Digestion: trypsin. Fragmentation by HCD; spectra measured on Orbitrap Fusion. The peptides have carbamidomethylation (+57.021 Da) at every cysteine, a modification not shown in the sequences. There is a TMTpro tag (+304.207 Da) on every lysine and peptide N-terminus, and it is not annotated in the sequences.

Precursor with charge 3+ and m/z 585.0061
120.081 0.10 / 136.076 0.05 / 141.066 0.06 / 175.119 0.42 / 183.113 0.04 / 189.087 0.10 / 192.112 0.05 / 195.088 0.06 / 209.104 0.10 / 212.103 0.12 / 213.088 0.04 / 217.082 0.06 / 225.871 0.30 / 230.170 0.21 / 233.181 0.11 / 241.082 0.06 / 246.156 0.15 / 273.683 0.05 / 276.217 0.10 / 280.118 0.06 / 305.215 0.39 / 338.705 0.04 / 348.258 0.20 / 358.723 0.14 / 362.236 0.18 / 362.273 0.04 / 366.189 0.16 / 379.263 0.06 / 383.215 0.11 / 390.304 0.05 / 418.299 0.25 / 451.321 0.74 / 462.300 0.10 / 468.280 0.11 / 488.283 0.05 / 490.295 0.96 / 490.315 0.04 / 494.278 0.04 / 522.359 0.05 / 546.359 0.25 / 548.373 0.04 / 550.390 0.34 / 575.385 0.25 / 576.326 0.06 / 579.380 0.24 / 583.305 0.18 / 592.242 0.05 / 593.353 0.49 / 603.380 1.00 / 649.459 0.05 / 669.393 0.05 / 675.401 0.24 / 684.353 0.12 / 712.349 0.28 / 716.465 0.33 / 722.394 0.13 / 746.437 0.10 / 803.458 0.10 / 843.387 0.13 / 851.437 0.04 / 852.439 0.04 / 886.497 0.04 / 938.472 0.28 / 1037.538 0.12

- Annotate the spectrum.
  {"175.119": "y1 +R", "246.156": "y2 +A", "383.215": "y3 +H", "192.112": "y3++", "593.353": "y5 +PL", "722.394": "y6 +E", "851.437": "y7 +E", "938.472": "y8 +S", "1037.538": "y9 +V", "362.236": "b1 +G", "490.295": "b2 +Q", "603.380": "b3 +L", "716.465": "b4 +L", "366.189": "y3-NH3", "576.326": "y5-NH3", "462.300": "a2", "575.385": "a3", "189.087": "internal SE-CO", "209.104": "internal HA", "217.082": "internal SE", "305.215": "intact tag", "852.439": "y7 M+1"}

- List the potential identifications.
  GQLLVSEEPLHAR, 99%

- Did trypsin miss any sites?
  No site was missed.

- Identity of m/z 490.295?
  The m/z 490.295 peak is b2, meaning the first 2 residues (GQ), charge 1+.

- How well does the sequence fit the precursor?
  We calculate m/z 585.0024, so the error is +6.3 ppm.

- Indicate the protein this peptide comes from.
  Chondroitin sulfate proteoglycan 4 (Cspg4, Q00657), residues 1762 to 1774.